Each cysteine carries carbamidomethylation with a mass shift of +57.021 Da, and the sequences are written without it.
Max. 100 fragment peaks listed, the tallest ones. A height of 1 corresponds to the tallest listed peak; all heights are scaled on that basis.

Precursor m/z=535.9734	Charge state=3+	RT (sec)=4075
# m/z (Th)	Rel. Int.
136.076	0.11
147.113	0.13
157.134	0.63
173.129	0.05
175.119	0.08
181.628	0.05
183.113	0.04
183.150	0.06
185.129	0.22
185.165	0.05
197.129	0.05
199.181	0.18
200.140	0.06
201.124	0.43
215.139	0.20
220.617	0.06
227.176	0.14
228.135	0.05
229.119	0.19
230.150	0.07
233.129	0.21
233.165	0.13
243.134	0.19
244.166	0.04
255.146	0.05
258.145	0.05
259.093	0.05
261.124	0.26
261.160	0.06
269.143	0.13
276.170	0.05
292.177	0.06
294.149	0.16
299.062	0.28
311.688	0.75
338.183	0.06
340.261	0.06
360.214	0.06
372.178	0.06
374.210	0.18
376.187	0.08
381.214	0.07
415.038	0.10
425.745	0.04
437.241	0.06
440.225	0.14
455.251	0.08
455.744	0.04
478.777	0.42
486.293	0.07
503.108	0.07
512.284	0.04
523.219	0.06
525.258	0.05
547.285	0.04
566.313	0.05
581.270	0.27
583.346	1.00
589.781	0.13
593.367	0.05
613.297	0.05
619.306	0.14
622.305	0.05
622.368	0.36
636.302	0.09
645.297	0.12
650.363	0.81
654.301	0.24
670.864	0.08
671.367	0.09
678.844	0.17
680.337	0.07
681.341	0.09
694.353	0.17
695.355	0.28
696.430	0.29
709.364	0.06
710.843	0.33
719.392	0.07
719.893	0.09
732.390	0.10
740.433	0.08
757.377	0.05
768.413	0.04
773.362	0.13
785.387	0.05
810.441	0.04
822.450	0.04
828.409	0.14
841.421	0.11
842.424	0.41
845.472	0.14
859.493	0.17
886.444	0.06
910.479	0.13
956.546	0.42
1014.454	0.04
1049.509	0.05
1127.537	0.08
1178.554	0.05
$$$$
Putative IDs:
* APRDPIPYLPPLEK, 99%
Modifications: none
Chemical formula: C76H120N18O20
Backbone bonds with an ion: 8 of 13
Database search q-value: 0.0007
Measured neutral mass: 1604.898 Da
Annotation: 136.076 -> Y immonium, 147.113 -> y_1, 220.617 -> b_4^2, 258.145 -> y_2-H2O, 269.143 -> b_5^2, 292.177 -> y_5^2, 374.210 -> b_7^2, 437.241 -> int PPLE, 440.225 -> b_4, 455.744 -> b_8^2, 478.777 -> y_8^2, 486.293 -> y_4, 512.284 -> b_9^2, 583.346 -> y_5, 622.368 -> a_6, 650.363 -> b_6, 696.430 -> y_6, 859.493 -> y_7, 910.479 -> b_8, 956.546 -> y_8

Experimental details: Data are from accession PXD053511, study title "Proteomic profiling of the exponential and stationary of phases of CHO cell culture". Biological source: Cricetulus griseus. Recorded for this sample: strain: CHO-K1GS (non-antibody producing); material: cell pellet; medium: CD FortiCHO with 4 mM L-glutamine; treatment: cycloheximide before harvest; dose: 100 µg/ml for 5 min; time: 96 h (exponential phase). Enzymatic digestion was performed using trypsin. Acquisition: HCD on Orbitrap Eclipse.